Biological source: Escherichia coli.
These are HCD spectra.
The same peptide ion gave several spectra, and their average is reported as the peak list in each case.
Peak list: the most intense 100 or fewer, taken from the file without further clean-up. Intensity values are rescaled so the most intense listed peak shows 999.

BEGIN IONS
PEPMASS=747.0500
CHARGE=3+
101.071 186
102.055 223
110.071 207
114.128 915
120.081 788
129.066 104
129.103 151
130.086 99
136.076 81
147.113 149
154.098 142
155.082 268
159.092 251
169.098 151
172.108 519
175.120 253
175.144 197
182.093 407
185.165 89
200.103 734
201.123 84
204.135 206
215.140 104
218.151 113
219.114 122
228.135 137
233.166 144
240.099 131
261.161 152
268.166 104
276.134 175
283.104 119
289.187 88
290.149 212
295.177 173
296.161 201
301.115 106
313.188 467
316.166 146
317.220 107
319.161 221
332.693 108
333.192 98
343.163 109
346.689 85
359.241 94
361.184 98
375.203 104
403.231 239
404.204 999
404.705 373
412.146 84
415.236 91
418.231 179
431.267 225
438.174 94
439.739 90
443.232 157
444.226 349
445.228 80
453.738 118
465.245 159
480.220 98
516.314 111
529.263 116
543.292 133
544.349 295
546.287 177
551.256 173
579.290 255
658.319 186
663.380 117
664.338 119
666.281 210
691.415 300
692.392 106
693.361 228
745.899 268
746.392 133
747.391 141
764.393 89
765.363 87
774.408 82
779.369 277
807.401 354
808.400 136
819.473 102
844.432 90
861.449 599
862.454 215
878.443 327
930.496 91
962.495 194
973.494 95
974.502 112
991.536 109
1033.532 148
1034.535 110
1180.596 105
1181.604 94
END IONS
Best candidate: (me2)-LGEHNIDVLEGNEQFINAAK - almost certain
Mods: dimethylation on the N-terminus
Theoretical neutral mass: 2238.1281 Da
Matched intensity: 35%
Order taken from the database: L1-H4, L9-E10, G11-Q14
Assignments:
immonium Q: 101.07
immonium E: 102.06
immonium H: 110.07
a1: 114.13
immonium F: 120.08
y1-18: 129.10
y1-17: 130.09
y1: 147.11
y2-17: 201.12
y2: 218.15
internal-EGN-18: 283.10
y3: 289.19
b5^2: 290.15
internal-EGN: 301.12
internal-NID: 343.16
b6^2: 346.69
internal-FIN: 375.20
y4: 403.23
b7^2: 404.20
b7^2+i: 404.71
internal-GEHN: 438.17
b8^2: 453.74
b4: 465.25
internal-HNID: 480.22
y5: 516.31
y10^2: 546.29
b5: 579.29
y6: 663.38
b7: 807.40
b7+i: 808.40